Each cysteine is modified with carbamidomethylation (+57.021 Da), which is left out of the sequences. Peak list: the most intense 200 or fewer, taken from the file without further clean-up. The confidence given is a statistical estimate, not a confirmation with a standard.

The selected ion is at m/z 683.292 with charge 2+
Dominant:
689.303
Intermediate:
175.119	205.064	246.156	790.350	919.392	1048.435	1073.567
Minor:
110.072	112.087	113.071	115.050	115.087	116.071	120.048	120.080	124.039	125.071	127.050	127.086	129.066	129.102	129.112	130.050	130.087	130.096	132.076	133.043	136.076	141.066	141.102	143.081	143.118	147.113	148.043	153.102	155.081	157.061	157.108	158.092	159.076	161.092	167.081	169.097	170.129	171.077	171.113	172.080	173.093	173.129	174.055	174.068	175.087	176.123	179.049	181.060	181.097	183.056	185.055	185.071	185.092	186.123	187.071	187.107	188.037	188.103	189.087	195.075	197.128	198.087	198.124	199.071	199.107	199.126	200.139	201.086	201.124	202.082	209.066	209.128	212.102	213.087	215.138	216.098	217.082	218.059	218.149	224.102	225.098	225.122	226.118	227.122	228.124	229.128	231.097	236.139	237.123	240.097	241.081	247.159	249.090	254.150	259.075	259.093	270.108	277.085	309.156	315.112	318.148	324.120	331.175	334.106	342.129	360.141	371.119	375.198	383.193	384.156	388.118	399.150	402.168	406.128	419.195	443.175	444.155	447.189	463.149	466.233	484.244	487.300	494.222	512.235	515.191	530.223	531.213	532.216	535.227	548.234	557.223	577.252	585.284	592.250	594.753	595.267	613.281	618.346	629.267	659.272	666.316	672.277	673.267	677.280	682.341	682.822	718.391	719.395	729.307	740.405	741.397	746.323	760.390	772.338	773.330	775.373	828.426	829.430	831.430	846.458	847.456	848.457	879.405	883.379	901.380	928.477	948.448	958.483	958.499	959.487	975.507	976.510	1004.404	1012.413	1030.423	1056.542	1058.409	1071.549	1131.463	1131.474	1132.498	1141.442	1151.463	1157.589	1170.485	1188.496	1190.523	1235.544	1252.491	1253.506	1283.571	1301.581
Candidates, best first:
#1 LGM[+15.9949]EETPGCEAR (99%)
Chemical formula: C53H88N16O22S2 | Theoretical neutral mass: 1364.5701 Da | Backbone bonds with an ion: 11 of 11 | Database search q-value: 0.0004 | Precursor neutral mass: 1364.569 Da | Order not fixed by the main ion series: none
Interpreted peaks: 112.087 is immonium R-NH3, 127.086 is internal PG-CO, 129.112 is immonium R, 133.043 is immonium C(cam), 143.118 is a2+, 153.102 is b2-H2O+, 155.081 is internal PG, 157.108 is y1-H2O+, 158.092 is y1-NH3+, 171.113 is b2+, 173.093 is internal EA-CO, 175.119 is y1+, 176.123 is y1+ iso1, 181.097 is internal TP-H2O, 199.107 is internal TP, 201.086 is internal EA, 205.064 is internal GM[+15.9949], 213.087 is internal ET-H2O, 218.059 is internal GC, 229.128 is y2-NH3+, 231.097 is internal ET, 241.081 is internal EE-H2O, 246.156 is y2+, 247.159 is y2+ iso1, 249.090 is internal M[+15.9949]E-CO, 254.150 is b3-CH4SO+, 259.075 is internal M[+15.9949]E-H2O, 259.093 is internal EE, 277.085 is internal M[+15.9949]E, 315.112 is internal PGC, 318.148 is b3+, 334.106 is internal GM[+15.9949]E, 342.129 is internal EET-H2O, 360.141 is internal EET, 375.198 is y3+, 383.193 is b4-CH4SO+, 388.118 is internal M[+15.9949]EE-H2O, 406.128 is internal M[+15.9949]EE, 419.195 is a4+, 444.155 is internal PGCE, 447.189 is b4+, 463.149 is internal GM[+15.9949]EE, 512.235 is b5-CH4SO+, 515.191 is internal PGCEA, 535.227 is y4+, 592.250 is y5+, 613.281 is b6-CH4SO+, 659.272 is b6-H2O+, 672.277 is y6-NH3+, 677.280 is b6+, 689.303 is y6+, 772.338 is y7-H2O+, 773.330 is y7-NH3+, 790.350 is y7+, 901.380 is y8-H2O+, 919.392 is y8+, 1030.423 is y9-H2O+, 1048.435 is y9+, 1131.474 is y10-CH4SO+, 1188.496 is y11-CH4SO+, 1252.491 is y11+

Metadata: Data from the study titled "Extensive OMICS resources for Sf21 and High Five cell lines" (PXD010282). Species in the dataset: Spodoptera frugiperda and Trichoplusia ni. Recorded for this sample: strain: Sf21; material: cells; extract: tryptic peptides, high pH reversed-phase prefractionated; method: MaxQuant Andromeda peak list, HCD FTMS. The enzyme used for digestion was trypsin. Note that fragments of known charge are reported as if singly charged.